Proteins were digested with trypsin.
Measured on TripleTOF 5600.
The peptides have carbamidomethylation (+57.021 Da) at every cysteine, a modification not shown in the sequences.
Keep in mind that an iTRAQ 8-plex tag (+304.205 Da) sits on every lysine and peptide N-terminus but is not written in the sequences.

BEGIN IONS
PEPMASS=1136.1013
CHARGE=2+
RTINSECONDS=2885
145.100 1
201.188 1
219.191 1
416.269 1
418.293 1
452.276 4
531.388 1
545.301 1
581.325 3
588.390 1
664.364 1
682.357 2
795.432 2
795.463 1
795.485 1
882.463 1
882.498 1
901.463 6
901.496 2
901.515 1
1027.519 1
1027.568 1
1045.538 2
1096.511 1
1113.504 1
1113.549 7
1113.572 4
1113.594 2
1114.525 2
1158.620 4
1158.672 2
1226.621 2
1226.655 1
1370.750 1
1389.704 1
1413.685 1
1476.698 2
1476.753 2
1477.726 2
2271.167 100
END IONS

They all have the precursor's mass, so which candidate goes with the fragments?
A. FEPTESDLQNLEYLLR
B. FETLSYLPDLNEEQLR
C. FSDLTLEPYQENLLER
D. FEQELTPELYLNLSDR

Choose B, FETLSYLPDLNEEQLR. The b and y ion matches total 3 for A, 13 for B, 2 for C and 2 for D.

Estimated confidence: very strong, 99%
Assignments:
ion	m/z
y3	416.269
b1	452.276
y4	545.301
b2	581.325
b3-18	664.364
b4	795.463
b5	882.498
y7	901.463
b6	1045.538
y9-17	1096.511
y9	1113.549
b7	1158.620
y10	1226.621
y11	1389.704
y12	1476.753
precursor	2271.167